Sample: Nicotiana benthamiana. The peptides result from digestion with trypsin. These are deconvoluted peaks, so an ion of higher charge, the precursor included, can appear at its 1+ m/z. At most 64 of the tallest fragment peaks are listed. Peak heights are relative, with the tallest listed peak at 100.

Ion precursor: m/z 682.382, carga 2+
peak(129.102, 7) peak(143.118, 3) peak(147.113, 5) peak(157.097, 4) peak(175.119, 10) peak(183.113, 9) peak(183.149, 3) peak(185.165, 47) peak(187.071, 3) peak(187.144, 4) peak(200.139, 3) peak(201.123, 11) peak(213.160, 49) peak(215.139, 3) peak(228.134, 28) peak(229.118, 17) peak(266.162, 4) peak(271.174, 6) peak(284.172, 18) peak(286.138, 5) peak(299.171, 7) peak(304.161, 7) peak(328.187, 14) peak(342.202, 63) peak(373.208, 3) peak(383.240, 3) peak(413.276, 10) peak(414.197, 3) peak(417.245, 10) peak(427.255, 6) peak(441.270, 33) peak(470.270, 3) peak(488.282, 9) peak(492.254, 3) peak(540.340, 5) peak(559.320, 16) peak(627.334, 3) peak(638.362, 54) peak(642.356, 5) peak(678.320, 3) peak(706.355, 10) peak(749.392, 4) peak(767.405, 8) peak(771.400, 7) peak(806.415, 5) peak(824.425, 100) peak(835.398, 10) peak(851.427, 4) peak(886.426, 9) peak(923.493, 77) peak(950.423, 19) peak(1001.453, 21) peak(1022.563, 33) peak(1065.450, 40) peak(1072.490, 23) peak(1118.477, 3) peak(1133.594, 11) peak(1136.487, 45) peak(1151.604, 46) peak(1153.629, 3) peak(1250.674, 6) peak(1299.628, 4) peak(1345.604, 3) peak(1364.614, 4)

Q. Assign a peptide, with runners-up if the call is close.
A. IVEVVGEPASVHK
Match confidence: high, 99%

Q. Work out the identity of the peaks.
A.
- y1-H2O, 129.10
- y1, 147.11
- internal VG, 157.10
- a2, 185.17
- internal GE, 187.07
- internal VE-CO, 201.12
- b2, 213.16
- internal VE, 229.12
- y2-H2O, 266.16
- y2, 284.17
- internal VGE, 286.14
- internal VEV, 328.19
- b3, 342.20
- y3, 383.24
- a4, 413.28
- internal VEVV, 427.26
- b4, 441.27
- y4, 470.27
- internal PASVH, 492.25
- b5, 540.34
- y6, 638.36
- y7-H2O, 749.39
- y7, 767.41
- y8-H2O, 806.42
- y8, 824.43
- y9, 923.49
- y10, 1022.56
- y11-H2O, 1133.59
- y11, 1151.60
- y12, 1250.67